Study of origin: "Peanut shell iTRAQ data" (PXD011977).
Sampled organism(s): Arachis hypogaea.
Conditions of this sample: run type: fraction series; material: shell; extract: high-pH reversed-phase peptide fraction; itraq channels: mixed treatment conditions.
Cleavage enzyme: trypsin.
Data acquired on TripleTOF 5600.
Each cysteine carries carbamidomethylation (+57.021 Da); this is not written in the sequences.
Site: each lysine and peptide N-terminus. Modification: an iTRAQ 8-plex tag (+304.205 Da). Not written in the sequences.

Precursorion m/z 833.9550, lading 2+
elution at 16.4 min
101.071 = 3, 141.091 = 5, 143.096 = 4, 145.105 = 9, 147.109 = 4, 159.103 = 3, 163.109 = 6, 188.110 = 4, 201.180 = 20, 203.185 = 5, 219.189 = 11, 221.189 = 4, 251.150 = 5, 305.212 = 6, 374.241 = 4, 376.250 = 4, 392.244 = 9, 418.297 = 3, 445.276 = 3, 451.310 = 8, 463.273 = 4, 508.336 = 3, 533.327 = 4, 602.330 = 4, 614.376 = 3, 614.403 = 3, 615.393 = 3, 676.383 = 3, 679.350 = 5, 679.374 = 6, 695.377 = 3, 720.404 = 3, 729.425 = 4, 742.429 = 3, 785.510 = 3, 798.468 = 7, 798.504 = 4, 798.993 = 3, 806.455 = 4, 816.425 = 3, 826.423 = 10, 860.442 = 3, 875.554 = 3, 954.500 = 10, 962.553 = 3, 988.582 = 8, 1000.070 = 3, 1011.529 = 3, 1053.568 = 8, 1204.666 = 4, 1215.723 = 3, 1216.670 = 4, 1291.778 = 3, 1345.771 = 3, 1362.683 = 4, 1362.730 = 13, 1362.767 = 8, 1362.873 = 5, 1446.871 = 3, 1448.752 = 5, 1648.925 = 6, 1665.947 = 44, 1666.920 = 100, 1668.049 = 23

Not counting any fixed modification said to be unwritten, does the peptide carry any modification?
No, none.

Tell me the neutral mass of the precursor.
In daltons, 1665.895, from (m/z − 1.00728) × 2.

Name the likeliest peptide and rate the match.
{"SATDFQVYK": 0.99}

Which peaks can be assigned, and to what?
{"101.071": "imm. Q", "305.212": "tag ion", "392.244": "b1", "445.276": "b2-H2O", "451.310": "y1", "463.273": "b2", "614.376": "y2", "679.350": "b4", "826.423": "b5", "954.500": "b6", "988.582": "y5", "1053.568": "b7", "1204.666": "y7", "1666.920": "p"}

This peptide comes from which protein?
Vacuolar membrane protease (Ahy_B09g099045, A0A444XSU3), residues 305 to 313.

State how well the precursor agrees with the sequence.
Error in ppm: -14.0 (calculated m/z 833.9666).